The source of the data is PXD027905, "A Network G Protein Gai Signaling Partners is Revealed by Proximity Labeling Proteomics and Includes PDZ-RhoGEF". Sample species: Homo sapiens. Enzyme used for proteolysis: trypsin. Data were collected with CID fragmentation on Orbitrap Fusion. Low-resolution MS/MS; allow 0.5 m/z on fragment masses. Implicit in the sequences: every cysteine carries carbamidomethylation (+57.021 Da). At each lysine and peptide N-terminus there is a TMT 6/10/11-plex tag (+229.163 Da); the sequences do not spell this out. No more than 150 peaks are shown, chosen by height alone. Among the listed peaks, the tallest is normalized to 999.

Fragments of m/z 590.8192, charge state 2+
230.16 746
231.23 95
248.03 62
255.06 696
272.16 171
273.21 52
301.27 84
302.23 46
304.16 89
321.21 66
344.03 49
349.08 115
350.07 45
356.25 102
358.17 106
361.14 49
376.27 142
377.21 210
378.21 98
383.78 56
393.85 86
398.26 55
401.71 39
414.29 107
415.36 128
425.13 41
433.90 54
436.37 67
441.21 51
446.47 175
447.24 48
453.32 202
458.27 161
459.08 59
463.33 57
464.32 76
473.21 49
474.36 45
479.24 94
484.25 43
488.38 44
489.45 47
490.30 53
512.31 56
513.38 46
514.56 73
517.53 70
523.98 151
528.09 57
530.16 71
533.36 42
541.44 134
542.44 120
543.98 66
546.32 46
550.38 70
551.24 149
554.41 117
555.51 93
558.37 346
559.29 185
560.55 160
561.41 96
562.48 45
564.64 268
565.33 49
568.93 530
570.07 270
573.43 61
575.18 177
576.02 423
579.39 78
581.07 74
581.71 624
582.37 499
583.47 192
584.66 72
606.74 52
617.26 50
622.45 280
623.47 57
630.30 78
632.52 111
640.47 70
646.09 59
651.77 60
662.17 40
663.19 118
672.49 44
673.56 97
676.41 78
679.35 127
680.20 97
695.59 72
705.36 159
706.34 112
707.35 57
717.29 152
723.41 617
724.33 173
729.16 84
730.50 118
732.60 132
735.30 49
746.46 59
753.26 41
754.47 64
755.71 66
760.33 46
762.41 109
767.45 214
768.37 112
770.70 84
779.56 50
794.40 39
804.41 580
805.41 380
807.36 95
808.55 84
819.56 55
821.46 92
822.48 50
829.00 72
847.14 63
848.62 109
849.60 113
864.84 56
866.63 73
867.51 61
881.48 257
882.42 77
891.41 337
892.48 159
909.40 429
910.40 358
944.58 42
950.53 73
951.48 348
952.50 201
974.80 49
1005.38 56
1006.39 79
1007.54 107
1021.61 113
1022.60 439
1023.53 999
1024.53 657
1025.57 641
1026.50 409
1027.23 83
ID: FSSATWPR
Assignment confidence: 0.99
Mods: only the fixed ones | Error: -0.1 ppm | Explained intensity: 21% | Bond coverage: 6 of 7 | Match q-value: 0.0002 | Protein: Microtubule-actin cross-linking factor 1, isoforms 6/7 (MACF1, O94854) | Observed mass: 1179.624 Da
Fragment assignments: y2 at 272.16, y3 at 458.27, y4 at 559.29, y5 at 630.30, y6 at 717.29, y7 at 804.41, b1 at 377.21, b2 at 464.32, b3 at 551.24, b4 at 622.45, b5 at 723.41, b6 at 909.40, y3-17 at 441.21, b3-18 at 533.36, b5-18 at 705.36, a2 at 436.37, precursor-18^2+ at 581.71, y3 13C at 459.08, b4 13C at 623.47, b5 13C at 724.33, y7 13C at 805.41